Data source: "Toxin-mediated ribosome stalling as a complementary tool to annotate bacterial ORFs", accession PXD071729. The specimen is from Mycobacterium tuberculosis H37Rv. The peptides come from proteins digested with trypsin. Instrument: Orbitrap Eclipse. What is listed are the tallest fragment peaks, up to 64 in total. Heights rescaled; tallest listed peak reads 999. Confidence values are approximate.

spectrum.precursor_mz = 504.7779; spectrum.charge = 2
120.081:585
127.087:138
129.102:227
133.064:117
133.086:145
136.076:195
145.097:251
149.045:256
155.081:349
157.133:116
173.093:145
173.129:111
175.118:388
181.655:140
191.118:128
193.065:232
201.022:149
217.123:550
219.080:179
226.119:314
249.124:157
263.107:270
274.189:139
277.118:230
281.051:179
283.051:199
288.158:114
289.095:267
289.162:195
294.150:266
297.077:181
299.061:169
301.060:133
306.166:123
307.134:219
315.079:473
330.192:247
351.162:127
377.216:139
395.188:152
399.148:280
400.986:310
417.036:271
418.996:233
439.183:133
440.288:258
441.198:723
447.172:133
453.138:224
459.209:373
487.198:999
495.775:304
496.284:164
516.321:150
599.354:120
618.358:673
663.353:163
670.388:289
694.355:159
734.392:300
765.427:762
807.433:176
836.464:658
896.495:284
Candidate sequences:
1. ATAFLQTTR (0.98)
Molecular formula: C44H73N13O14; Monoisotopic mass: 1007.5400 Da; Mass error: +1.2 ppm; Cleavages seen: 5 of 8; Measured neutral mass: 1007.541 Da
Assignments:
120.081:585 (Imm-F)
127.087:138 (n/a)
129.102:227 (n/a)
133.064:117 (n/a)
133.086:145 (n/a)
136.076:195 (n/a)
145.097:251 (a2)
149.045:256 (n/a)
155.081:349 (b2-H2O)
157.133:116 (n/a)
173.093:145 (b2)
173.129:111 (n/a)
175.118:388 (y1)
181.655:140 (n/a)
191.118:128 (n/a)
193.065:232 (n/a)
201.022:149 (n/a)
217.123:550 (n/a)
219.080:179 (n/a)
226.119:314 (b3-H2O)
249.124:157 (n/a)
263.107:270 (n/a)
274.189:139 (n/a)
277.118:230 (n/a)
281.051:179 (n/a)
283.051:199 (n/a)
288.158:114 (n/a)
289.095:267 (n/a)
289.162:195 (n/a)
294.150:266 (n/a)
297.077:181 (n/a)
299.061:169 (n/a)
301.060:133 (n/a)
306.166:123 (n/a)
307.134:219 (n/a)
315.079:473 (n/a)
330.192:247 (n/a)
351.162:127 (n/a)
377.216:139 (y3)
395.188:152 (n/a)
399.148:280 (n/a)
400.986:310 (n/a)
417.036:271 (n/a)
418.996:233 (n/a)
439.183:133 (n/a)
440.288:258 (n/a)
441.198:723 (n/a)
447.172:133 (n/a)
453.138:224 (n/a)
459.209:373 (n/a)
487.198:999 (n/a)
495.775:304 (parent-H2O++)
496.284:164 (n/a)
516.321:150 (n/a)
599.354:120 (n/a)
618.358:673 (y5)
663.353:163 (n/a)
670.388:289 (n/a)
694.355:159 (n/a)
734.392:300 (n/a)
765.427:762 (y6)
807.433:176 (n/a)
836.464:658 (y7)
896.495:284 (n/a)